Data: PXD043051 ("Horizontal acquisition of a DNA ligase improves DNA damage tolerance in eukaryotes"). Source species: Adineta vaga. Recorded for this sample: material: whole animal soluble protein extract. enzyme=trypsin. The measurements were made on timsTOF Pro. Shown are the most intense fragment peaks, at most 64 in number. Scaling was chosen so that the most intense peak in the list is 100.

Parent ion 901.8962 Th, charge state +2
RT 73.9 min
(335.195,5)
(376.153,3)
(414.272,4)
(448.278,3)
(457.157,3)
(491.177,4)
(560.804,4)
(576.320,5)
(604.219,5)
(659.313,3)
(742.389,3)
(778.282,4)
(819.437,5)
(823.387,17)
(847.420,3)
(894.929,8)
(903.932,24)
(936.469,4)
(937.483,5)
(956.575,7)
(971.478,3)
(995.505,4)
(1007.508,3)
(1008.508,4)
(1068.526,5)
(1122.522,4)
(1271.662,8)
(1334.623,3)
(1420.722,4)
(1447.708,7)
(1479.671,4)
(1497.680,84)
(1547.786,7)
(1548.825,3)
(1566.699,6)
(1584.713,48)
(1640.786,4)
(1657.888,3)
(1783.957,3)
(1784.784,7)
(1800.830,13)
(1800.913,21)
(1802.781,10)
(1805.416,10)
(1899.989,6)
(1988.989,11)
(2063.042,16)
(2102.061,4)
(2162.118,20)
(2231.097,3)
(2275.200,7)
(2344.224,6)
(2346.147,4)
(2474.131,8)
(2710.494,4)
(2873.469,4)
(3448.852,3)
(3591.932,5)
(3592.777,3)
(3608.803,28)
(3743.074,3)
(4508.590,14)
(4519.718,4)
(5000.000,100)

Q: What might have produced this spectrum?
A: SMSPYDDAIDEMISTK, 0.99

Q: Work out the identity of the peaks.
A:
335.20,y3
448.28,y4
823.39,y7
936.47,y8
1007.51,y9
1497.68,y13
1584.71,y14
1479.67,y13-H2O
1566.70,y14-H2O
1802.78,p
376.15,int(PYD)
491.18,int(PYDD)
1008.51,y9 M+1